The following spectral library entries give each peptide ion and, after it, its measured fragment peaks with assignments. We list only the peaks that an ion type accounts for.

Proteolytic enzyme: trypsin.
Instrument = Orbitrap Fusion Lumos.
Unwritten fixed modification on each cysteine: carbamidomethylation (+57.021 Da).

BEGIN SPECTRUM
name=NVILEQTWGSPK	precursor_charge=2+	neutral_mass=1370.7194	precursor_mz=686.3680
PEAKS
129.10 = 11 <y1-H2O>
130.09 = 5 <y1-NH3>
147.11 = 15 <y1>
186.12 = 100 <a2>
199.18 = 9 <int(IL-CO)>
214.12 = 64 <b2>
215.14 = 7 <int(LE-CO)>
226.16 = 5 <y2-H2O>
227.18 = 5 <int(IL)>
230.11 = 10 <int(QT)>
243.13 = 16 <int(LE)>
244.17 = 26 <y2>
314.17 = 65 <y3-NH3>
327.20 = 31 <b3>
331.20 = 13 <y3>
356.22 = 8 <int(ILE)>
370.21 = 11 <y4-H2O>
388.22 = 13 <y4>
574.30 = 22 <y5>
657.33 = 5 <y6-H2O>
675.35 = 21 <y6>
786.39 = 7 <y7-NH3>
803.41 = 18 <y7>
914.44 = 18 <y8-H2O>
932.45 = 56 <y8>
1027.52 = 10 <y9-H2O>
1028.51 = 5 <y9-NH3>
1045.53 = 77 <y9>
1140.61 = 6 <y10-H2O>
1158.62 = 69 <y10>
END SPECTRUM
How sure: confident

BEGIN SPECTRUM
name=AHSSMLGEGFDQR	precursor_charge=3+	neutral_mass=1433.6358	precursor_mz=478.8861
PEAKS
159.08 = 17 <int(GE-CO)>
175.12 = 25 <y1>
187.07 = 20 <int(GE)>
209.10 = 24 <b2>
244.09 = 6 <int(DQ)>
283.14 = 9 <y4(2+)>
286.15 = 13 <y2-NH3>
296.14 = 7 <b3>
303.18 = 100 <y2>
357.18 = 39 <int(LGEG)>
365.16 = 20 <b4-H2O>
383.17 = 18 <b4>
401.18 = 6 <y3-NH3>
418.21 = 39 <y3>
486.21 = 8 <a5>
496.20 = 30 <b5-H2O>
514.21 = 33 <b5>
565.27 = 22 <y4>
599.29 = 7 <a6>
622.29 = 93 <y5>
627.30 = 13 <b6>
666.31 = 6 <b7-H2O>
684.32 = 16 <b7>
751.34 = 17 <y6>
790.35 = 7 <y7-H2O>
808.36 = 53 <y7>
END SPECTRUM
How sure: confident